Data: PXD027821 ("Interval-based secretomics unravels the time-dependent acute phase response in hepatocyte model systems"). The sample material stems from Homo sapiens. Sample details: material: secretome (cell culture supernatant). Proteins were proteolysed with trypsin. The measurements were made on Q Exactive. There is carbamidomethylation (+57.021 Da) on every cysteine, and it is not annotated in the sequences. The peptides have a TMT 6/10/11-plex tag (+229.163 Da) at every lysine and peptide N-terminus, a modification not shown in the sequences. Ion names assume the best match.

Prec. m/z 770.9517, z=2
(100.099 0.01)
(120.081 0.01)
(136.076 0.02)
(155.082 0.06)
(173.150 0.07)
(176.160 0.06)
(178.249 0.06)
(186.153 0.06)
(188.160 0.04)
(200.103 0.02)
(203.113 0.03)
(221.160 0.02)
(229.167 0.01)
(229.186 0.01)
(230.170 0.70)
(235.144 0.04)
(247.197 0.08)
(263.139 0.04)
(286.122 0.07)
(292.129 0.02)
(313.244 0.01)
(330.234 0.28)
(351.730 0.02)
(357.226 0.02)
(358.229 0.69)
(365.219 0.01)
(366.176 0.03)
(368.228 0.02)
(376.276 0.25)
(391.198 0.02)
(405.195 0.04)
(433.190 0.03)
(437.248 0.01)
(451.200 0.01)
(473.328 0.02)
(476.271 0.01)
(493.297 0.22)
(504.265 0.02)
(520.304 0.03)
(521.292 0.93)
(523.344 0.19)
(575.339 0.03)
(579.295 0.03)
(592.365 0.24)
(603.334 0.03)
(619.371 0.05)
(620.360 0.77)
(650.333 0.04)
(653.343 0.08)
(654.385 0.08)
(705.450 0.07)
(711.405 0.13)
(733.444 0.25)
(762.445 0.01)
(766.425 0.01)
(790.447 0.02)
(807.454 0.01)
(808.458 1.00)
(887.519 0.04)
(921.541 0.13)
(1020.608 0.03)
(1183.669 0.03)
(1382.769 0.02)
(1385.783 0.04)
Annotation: 120.081 = Imm-F; 136.076 = Imm-Y; 155.082 = internal PG; 230.170 = whole tag; 235.144 = internal YV-CO; 263.139 = internal YV; 286.122 = internal PGM; 330.234 = a1; 358.229 = b1; 376.276 = y1; 433.190 = internal PGMF; 493.297 = a2; 504.265 = b2-NH3; 521.292 = b2; 523.344 = y2; 592.365 = a3; 603.334 = b3-NH3; 620.360 = b3; 654.385 = y3; 705.450 = a4; 711.405 = y4; 733.444 = b4; 762.445 = p-NH3(2+); 808.458 = y5; 887.519 = b6; 921.541 = y6; 1020.608 = y7; 1183.669 = y8
Best candidate: QYVIPGMFK
Certainty: almost certain, 99%
Not ruled out: -
Precursor mass error: -0.0 ppm | Explained intensity: 85% | Protein: Cytoplasmic aconitate hydratase (ACO1, P21399) | Residues: 602-610 | Organism: Homo sapiens